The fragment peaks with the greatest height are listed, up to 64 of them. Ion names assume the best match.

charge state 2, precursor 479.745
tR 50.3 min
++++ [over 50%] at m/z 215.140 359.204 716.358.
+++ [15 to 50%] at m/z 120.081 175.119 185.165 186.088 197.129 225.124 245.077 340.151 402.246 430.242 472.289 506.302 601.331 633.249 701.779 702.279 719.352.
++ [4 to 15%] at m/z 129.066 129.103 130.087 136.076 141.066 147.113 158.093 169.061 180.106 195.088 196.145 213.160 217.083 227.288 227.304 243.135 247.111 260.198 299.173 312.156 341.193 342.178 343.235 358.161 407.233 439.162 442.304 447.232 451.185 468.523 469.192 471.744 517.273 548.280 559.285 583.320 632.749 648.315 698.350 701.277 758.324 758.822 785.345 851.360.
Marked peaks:
| m/z | ion |
|---|---|
| 175.119 | y1 +R |
| 359.204 | y3 +PS |
| 472.289 | y4 +L |
| 601.331 | y5 +E |
| 716.358 | y6 +D |
| 243.135 | b2 +EL |
| 358.161 | b3 +D |
| 158.093 | y1-NH3 |
| 341.193 | y3-H2O |
| 342.178 | y3-NH3 |
| 583.320 | y5-H2O |
| 698.350 | y6-H2O |
| 225.124 | b2-H2O |
| 340.151 | b3-H2O |
| 469.192 | b4-H2O |
| 215.140 | a2 |
| 217.083 | internal DE-CO |
| 245.077 | internal DE |
Call: ELDELPSR
Estimated confidence: 99%
Elemental formula: C40H67N11O16; Theoretical neutral mass: 957.4767 Da; Intensity explained: 50%; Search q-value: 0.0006; Measured neutral mass: 957.475 Da; Stretches of unproven order: E1-L2, P6-S7

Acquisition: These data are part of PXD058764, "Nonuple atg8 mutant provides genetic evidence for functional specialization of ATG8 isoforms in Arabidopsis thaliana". The origin of the sample is Arabidopsis thaliana. Experimental condition: strain: Col-0; material: seedlings, 7-day-old; extract: streptavidin pull-down of biotinylated proteins, on-bead trypsin digest. Protein digestion was performed with trypsin. Note that the data were acquired on Orbitrap Exploris 480 with HCD fragmentation.